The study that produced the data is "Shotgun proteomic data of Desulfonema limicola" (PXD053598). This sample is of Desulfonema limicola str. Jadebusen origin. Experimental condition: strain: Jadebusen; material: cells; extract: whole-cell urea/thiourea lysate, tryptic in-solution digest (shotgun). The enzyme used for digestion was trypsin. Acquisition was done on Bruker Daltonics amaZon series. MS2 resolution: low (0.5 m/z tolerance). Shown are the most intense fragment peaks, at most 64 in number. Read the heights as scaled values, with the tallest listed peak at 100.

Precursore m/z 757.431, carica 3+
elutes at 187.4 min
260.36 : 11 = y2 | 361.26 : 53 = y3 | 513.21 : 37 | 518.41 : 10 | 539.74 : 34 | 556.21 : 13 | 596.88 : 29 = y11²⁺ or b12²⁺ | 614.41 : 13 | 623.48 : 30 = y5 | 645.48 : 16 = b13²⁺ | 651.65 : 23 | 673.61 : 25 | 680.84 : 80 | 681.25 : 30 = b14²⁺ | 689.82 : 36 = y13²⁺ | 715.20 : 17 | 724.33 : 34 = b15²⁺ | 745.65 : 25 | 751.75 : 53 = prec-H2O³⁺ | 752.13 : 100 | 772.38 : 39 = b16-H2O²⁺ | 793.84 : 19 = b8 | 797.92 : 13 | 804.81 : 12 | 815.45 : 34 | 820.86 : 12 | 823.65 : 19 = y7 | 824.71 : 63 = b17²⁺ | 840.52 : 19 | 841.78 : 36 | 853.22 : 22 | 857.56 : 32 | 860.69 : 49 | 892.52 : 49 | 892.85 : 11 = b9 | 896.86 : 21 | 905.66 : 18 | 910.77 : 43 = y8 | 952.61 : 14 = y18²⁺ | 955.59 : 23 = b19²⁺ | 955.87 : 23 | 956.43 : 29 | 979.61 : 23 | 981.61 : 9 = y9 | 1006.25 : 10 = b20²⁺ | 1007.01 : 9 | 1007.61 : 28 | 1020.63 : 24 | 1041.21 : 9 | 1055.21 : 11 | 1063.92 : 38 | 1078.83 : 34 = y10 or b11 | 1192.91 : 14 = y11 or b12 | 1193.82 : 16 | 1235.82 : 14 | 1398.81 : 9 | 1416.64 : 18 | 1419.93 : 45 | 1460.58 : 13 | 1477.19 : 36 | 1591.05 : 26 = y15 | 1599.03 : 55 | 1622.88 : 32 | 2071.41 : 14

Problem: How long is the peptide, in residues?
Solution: The peptide is 22 residues long.

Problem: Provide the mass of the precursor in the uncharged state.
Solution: Subtract 1.00728 from the m/z and multiply the result by 3: 2269.271 Da.

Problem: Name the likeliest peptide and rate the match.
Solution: VPGLVTILVGENPASISYVTLK [0.99]